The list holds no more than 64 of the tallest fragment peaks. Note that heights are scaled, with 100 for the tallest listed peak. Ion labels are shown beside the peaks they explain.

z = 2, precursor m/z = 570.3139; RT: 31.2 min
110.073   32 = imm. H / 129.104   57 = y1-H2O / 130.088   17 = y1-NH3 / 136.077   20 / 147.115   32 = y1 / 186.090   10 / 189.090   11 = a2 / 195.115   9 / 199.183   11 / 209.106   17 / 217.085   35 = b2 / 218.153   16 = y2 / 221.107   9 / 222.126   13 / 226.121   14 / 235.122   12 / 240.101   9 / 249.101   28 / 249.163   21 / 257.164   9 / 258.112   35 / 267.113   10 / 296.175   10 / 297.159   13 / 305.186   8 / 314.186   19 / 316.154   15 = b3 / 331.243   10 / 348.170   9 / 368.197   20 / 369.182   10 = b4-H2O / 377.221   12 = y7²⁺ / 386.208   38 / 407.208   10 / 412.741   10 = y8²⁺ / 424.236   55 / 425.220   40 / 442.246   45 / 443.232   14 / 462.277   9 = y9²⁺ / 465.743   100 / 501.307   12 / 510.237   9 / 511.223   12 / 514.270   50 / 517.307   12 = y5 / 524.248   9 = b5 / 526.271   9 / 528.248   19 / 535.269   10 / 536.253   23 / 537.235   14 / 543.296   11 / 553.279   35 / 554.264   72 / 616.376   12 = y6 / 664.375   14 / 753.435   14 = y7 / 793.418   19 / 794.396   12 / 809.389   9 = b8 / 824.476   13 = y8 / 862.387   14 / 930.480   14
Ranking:
- SEVAHVAN(deam)LAK: 95%
Modifications: deamidation on N8
Molecular formula: C49H82N14O17
Explained intensity: 25%
Cleavages seen: 8 of 10
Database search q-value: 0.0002
From protein: Aspartyl/glutamyl-tRNA(Asn/Gln) amidotransferase subunit C (gatC, A0AB35G1W9)
Protein's organism: Leuconostoc gelidum
Order not fixed by the main ion series: S1-E2, A7-N8

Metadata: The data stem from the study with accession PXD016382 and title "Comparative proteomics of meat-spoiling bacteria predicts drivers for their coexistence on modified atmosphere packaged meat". Experimental condition: material: bacterial cells; medium: meat simulation medium; time: exponential growth phase. Cleaved with trypsin. Tandem mass spectra were obtained on Q Exactive HF-X by means of HCD fragmentation.